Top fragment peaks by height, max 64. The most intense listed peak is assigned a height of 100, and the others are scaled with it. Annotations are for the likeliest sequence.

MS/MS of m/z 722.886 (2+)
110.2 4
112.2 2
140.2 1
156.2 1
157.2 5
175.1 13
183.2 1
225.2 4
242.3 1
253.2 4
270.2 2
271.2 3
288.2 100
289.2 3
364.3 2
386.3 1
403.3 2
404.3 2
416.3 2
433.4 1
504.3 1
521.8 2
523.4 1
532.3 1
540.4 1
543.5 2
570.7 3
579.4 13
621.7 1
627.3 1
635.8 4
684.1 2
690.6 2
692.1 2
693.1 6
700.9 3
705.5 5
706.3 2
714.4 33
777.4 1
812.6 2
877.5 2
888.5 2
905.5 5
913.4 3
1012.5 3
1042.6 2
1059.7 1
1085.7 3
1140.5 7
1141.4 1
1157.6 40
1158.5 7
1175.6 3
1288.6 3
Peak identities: y1 +R = 175.1 | y2 +I = 288.2 | y7 = 812.6 | y8 +T = 913.4 | y9 +V = 1012.5 | y10 +Y = 1175.6 | y11 +I = 1288.6 | b7 = 777.4 | b8 +Q = 905.5 | b10 +HD = 1157.6 | y1-H2O = 157.2 | y2-NH3 = 271.2 | b2-NH3 = 253.2 | b10-NH3 = 1140.5 | b10²⁺ or y10-H2O²⁺ = 579.4 | Imm-H = 110.2 | b10-NH3 iso1 = 1141.4
Top hit: RIYVTGSQHDIR (99%)
Modifications: none | Chemical formula: C62H101N21O19 | Calculated mass: 1443.7583 Da | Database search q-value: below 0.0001 | Observed mass: 1443.757 Da | Residues whose order the peaks leave open: G6-S7, H9-D10

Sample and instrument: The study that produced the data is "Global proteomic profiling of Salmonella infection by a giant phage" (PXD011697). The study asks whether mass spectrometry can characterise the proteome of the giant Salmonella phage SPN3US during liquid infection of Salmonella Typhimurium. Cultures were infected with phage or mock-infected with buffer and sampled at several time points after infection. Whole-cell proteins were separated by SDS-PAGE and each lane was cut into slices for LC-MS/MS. Recorded for this sample: organism: Salmonella enterica serovar Typhimurium; material: cells; medium: M9CA medium with glucose. The digesting enzyme was trypsin. Instrument: Orbitrap Fusion Lumos. Expect fragment mass errors of up to 0.5 m/z.